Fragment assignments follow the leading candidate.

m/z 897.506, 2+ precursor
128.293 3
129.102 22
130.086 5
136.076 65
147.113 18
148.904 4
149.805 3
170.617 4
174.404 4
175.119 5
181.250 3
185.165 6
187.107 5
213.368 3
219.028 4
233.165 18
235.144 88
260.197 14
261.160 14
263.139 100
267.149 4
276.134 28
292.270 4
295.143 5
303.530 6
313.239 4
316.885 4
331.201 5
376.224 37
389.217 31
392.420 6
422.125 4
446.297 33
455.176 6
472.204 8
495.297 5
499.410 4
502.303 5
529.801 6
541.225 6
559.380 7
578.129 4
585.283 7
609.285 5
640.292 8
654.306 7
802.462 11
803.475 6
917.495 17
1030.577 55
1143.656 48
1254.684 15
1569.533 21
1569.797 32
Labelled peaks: 147.11 y1+ +K, 260.20 y2+ +I, 446.30 y4+ +SV, 559.38 y5+ +I, 802.46 y7+ +NE, 917.50 y8+ +D, 1030.58 y9+ +I, 1143.66 y10+ +I, 263.14 b2+ +YV, 376.22 b3+ +L, 129.10 y1-H2O+, 130.09 y1-NH3+, 1254.68 y11-NH3+, 235.14 a2+, 187.11 internal-SV, 233.17 internal-LF-CO, 261.16 internal-LF, 276.13 internal-FQ, 389.22 internal-LFQ, 472.20 internal-IDNE, 502.30 internal-LFQI, 136.08 Y immonium
Proposed peptide: YVLFQIIDNEISVIK
How sure: secure, 99%
Other candidates: none
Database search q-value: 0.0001 | Taxon: Schistosoma mansoni | Neutral mass: 1792.997 Da | Residues the ladder does not order: Y1-V2, F4-Q5, N9-E10, S12-V13

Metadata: Source organism: Schistosoma mansoni. Experimental condition: material: esophageal fragment; time: adult, 45 days after mouse infection. Digestion: trypsin.